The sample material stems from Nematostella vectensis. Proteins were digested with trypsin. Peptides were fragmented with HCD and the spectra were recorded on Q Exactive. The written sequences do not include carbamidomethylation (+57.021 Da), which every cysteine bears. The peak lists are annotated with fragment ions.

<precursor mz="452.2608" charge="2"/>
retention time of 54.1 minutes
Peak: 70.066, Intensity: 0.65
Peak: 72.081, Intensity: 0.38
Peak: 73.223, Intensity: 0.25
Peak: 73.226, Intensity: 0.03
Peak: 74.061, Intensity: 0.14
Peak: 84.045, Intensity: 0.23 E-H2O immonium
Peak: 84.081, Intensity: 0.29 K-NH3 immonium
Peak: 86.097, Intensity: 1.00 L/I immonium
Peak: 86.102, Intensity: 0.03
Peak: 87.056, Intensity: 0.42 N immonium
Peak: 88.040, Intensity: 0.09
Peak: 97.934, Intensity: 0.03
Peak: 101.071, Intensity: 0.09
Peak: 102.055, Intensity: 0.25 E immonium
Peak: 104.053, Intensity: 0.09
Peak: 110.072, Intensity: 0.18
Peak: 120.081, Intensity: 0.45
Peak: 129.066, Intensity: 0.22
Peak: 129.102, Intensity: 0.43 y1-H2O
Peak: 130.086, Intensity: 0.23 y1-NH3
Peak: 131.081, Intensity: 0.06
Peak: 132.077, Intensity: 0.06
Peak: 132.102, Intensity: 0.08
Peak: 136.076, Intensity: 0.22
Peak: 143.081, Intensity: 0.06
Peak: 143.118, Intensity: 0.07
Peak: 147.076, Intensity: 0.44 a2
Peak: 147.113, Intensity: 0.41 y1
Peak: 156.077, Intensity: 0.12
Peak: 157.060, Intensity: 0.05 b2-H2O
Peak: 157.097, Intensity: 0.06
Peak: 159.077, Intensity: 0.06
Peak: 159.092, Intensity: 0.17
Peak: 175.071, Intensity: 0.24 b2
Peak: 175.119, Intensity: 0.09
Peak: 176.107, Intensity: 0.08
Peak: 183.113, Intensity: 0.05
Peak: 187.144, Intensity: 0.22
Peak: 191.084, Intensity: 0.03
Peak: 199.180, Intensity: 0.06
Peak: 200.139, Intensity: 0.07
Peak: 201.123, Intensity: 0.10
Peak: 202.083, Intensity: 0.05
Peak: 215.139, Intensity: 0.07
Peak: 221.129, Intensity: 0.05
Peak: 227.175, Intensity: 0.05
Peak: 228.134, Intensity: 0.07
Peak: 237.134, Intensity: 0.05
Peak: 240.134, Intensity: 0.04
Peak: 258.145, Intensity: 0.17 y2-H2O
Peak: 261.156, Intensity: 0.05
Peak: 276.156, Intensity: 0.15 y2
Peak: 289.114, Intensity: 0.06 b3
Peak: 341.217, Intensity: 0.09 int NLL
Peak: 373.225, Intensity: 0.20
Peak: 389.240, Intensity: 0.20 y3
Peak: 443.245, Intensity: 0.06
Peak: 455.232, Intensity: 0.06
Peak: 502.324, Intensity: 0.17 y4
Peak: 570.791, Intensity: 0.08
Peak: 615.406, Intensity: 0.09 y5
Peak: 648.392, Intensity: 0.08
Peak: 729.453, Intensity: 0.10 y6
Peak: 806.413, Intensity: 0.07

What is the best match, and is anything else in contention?
SSNLLIEK
Posterior probability: 99%

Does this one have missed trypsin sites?
Missed cleavages: none.

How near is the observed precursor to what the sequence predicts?
The calculated m/z equals 452.2609; accordingly, the error equals -0.3 ppm.